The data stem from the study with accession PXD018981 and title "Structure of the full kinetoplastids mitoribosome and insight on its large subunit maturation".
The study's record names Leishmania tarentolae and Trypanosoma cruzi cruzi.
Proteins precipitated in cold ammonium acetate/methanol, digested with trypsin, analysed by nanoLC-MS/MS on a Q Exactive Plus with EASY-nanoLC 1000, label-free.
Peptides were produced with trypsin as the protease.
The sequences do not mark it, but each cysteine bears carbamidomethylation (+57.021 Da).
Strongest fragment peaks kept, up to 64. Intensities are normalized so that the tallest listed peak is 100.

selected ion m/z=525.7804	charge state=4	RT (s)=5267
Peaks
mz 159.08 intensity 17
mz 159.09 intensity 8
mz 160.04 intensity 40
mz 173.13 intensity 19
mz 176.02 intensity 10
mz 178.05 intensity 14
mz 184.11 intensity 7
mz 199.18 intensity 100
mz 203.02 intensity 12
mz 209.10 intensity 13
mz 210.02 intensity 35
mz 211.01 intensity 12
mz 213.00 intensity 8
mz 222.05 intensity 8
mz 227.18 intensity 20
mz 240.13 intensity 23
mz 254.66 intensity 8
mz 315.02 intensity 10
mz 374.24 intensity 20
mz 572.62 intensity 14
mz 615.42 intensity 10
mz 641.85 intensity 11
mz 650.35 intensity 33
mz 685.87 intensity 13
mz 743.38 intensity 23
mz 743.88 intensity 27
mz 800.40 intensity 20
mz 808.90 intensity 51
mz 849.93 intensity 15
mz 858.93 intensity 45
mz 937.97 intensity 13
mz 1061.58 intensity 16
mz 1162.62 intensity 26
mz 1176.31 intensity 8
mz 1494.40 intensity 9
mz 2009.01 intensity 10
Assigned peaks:
  374.24 y4
  615.42 y6
  1061.58 y10
  1162.62 y11
  650.35 y12(2+)
  685.87 y13(2+)
  743.38 y14(2+)
  808.90 y15(2+)
  572.62 y16(3+)
  227.18 b2
  199.18 a2
  159.08 internal-GT
  209.10 internal-AH
  743.88 y14(2+)+i
Putative peptide: LIGTVMDAHTEETSIKGGLK
ID confidence: secure
Modified residues: none; Monoisotopic mass: 2099.0933 Da; Residues the ladder does not order: G3-T4, E11-S14, I15-K16, G17-K20